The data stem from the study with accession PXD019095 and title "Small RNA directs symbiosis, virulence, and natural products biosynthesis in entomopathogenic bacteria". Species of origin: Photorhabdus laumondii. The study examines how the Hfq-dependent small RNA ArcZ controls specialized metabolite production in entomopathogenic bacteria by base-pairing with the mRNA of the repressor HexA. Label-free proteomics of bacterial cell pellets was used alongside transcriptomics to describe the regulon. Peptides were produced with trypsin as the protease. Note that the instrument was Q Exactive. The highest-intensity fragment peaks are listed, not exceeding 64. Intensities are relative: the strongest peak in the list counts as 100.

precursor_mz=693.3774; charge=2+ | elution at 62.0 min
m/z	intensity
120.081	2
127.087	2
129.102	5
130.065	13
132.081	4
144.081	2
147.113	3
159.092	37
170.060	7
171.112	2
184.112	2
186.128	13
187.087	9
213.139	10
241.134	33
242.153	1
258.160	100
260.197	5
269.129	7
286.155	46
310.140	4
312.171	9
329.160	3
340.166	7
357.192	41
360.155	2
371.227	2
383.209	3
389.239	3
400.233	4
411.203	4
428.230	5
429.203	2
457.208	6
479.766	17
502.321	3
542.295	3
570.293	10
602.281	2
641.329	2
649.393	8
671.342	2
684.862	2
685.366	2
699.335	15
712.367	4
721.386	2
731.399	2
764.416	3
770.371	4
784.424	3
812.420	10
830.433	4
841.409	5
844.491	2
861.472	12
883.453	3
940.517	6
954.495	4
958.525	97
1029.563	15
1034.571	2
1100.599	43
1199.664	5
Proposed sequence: WVAAPPDFIELK
P(correct): 0.99
Mods: none; Matched intensity: 74%; Bonds covered: 11 of 11; Neutral mass: 1384.740 Da
Fragment annotation:
imm. F	120.081
y1-H2O	129.102
y1	147.113
imm. W	159.092
internal VA	171.112
internal VAA	242.153
a2	258.160
y2	260.197
b2	286.155
internal PPD	310.140
b3	357.192
internal PDF	360.155
y3-H2O	371.227
y3	389.239
a4	400.233
b4	428.230
internal PPDF	457.208
y8++	479.766
y4	502.321
y10-NH3++	542.295
internal PPDFI	570.293
internal PDFIE	602.281
y5	649.393
precursor-NH3++	684.862
precursor-NH3++ M+1	685.366
internal PPDFIE	699.335
y6	764.416
y7	861.472
y8-H2O	940.517
y8	958.525
y9	1029.563
y10	1100.599
y11	1199.664